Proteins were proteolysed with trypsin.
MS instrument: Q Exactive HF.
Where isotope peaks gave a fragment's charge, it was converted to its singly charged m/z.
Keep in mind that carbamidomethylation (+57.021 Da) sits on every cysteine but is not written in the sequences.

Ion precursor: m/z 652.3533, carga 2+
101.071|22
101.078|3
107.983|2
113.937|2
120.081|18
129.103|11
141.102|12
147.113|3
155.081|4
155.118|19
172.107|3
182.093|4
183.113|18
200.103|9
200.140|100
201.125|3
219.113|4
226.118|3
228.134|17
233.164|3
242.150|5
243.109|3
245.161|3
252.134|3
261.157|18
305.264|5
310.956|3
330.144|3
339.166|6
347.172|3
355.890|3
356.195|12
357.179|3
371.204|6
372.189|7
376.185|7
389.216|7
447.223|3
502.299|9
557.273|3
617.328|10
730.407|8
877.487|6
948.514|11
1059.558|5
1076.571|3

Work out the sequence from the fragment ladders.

From precursor m/z 652.3533 and charge 2+, the neutral mass comes to 1302.692 Da.

The y ions, taken from the C-terminus, build up from water plus a proton (19.018):
y1 147.113: +128.095 = K
y2 261.157: +114.044 = N
y3 389.216: +128.059 = Q
y4 502.299: +113.083 = L/I
y5 617.328: +115.029 = D
y6 730.407: +113.079 = L/I
y7 877.487: +147.080 = F
y8 948.514: +71.027 = A
y9 1076.571: +128.057 = Q
Taking the last y ion from MH+ leaves 227.13 = possibly A + R, or L/I + N, or Q + V

The b ladder begins at 1.007 (a proton) and is read from the N-terminus:
b2 228.134: +227.127 = possibly A + R, or L/I + N, or Q + V
b3 356.195: +128.061 = Q

What the steps support is [227.127]QAFLDLQNK; they leave the rest open. I and L are not distinguished.

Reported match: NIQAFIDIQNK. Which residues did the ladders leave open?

NI accounts for the 227.127 gap (calc. 227.127).
Whole peptide: calculated 1302.693 Da, measured 1302.692.

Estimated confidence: very strong
Annotated peaks: a2 at 200.140 | Imm-Q at 101.071 | Imm-F at 120.081 | y2 at 261.157 | b2 at 228.134 | b3 at 356.195 | y1-18 at 129.103 | y8 at 948.514 | y5 at 617.328 | int. QA at 200.103 | y4 at 502.299 | y6 at 730.407 | y3 at 389.216 | int. FID at 376.185 | y3-17 at 372.189 | y3-18 at 371.204 | y7 at 877.487 | b3-17 at 339.166 | int. IQ at 242.150 | y9-17 at 1059.558 | int. AF at 219.113 | b5-17 at 557.273 | int. AFID at 447.223 | int. QA-28 at 172.107 | y9 at 1076.571 | int. QN at 243.109 | int. DIQ at 357.179 | y1 at 147.113 | int. QAF at 347.172